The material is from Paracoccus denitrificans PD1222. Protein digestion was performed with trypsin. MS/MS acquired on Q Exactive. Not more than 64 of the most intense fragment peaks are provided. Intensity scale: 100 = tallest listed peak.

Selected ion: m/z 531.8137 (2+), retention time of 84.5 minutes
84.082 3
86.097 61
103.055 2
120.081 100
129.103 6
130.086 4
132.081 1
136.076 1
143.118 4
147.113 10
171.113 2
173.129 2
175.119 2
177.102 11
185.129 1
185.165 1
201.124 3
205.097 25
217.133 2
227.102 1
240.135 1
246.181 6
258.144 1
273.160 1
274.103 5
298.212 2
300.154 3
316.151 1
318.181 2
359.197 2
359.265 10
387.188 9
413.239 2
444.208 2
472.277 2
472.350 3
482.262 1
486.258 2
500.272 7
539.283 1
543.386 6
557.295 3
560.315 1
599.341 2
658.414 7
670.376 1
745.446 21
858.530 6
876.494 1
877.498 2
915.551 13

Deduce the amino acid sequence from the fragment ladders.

Precursor: m/z 531.8137; charge: 2+; neutral mass: 1061.613 Da.

y ions in order from the C-terminus, measured from water plus a proton (19.018):
y1 147.113: +128.095 = K
y2 246.181: +99.068 = V
y3 359.265: +113.084 = L/I
y4 472.350: +113.085 = L/I
y5 543.386: +71.036 = A
y6 658.414: +115.028 = D
y7 745.446: +87.032 = S
y8 858.530: +113.084 = L/I
y9 915.551: +57.021 = G
Last y ion to whole peptide (MH+): 147.07 = F

Here is the b series, read from the N-terminus and starting from a proton (1.007):
b2 205.097: +204.090 = possibly F + G (order not shown)
b3 318.181: +113.084 = L/I

The match is FGLSDAILVK (calculated mass 1061.612 Da). The mass differences alone cannot distinguish L from I.

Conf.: 99%
Annotated peaks: {"y1": 147.113, "y2": 246.181, "y3": 359.265, "y4": 472.350, "y5": 543.386, "y6": 658.414, "y7": 745.446, "y8": 858.530, "y9": 915.551, "b2": 205.097, "b3": 318.181, "y1-H2O": 129.103, "y1-NH3": 130.086, "a2": 177.102, "int(GL-CO)": 143.118, "int(GL)": 171.113, "int(LS-CO)": 173.129, "int(AI)": 185.129, "int(LS)": 201.124, "int(GLS-H2O)": 240.135, "int(GLS)": 258.144, "int(SDA)": 274.103, "int(AIL)": 298.212, "int(DAI)": 300.154, "int(LSD)": 316.151, "int(LSDA)": 387.188, "int(DAIL)": 413.239, "immonium K-NH3": 84.082, "immonium L/I": 86.097, "immonium F": 120.081}